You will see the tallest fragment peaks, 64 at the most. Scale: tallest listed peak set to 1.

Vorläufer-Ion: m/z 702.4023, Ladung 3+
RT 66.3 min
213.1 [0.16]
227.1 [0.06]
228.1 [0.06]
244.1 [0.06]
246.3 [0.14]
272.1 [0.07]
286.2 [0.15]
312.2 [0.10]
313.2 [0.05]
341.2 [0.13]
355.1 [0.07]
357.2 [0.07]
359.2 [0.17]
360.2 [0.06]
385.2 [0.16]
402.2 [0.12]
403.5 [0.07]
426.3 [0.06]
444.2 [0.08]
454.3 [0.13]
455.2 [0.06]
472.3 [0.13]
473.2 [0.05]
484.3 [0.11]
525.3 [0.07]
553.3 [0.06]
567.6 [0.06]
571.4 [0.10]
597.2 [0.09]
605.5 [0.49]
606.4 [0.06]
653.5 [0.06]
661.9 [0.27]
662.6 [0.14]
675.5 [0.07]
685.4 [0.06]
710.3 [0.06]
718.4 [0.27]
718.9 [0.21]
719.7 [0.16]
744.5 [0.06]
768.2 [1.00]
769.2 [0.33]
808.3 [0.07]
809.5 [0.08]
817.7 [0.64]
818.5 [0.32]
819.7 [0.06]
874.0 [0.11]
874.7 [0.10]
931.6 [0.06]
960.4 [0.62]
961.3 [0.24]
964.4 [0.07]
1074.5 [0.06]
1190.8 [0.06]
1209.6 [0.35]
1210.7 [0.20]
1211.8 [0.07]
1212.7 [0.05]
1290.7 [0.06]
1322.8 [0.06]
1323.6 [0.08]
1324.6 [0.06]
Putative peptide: SVGDLVVILPGDRVPADGVVK (99%)
Modified residues: none
Elemental formula: C94H161N25O29
Calculated monoisotopic mass: 2104.1892 Da
Mass error: -2.0 ppm
Matched intensity: 55%
Bonds covered: 11 of 20
Neutral mass: 2104.185 Da
Fragment annotation: {"b3": 244.1, "y2": 246.3, "b4-H2O": 341.2, "b4": 359.2, "y4-NH3": 385.2, "y4": 402.2, "a5": 444.2, "b5-H2O": 454.3, "b5": 472.3, "b5 13C": 473.2, "b6-H2O": 553.3, "b6": 571.4, "y12(2+)": 605.5, "y7": 685.4, "y14(2+)": 718.4, "y15(2+)": 768.2, "y16(2+)": 817.7, "y17(2+)": 874.0, "y18(2+)": 931.6, "y19(2+)": 960.4, "y12": 1209.6, "y12 13C": 1210.7, "y13": 1322.8}

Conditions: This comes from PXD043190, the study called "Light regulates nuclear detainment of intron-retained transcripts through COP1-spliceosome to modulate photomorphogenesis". The sample analysed here came from Arabidopsis thaliana. Sample details: genotype: DCS6 overexpression (YFP tag); treatment: immunoprecipitation bait DCS6 (YFP tag). Enzyme: trypsin. The mass spectrometer used was Orbitrap Fusion, with HCD as the fragmentation method. Fragments were measured at unit resolution, so match them within 0.5 m/z.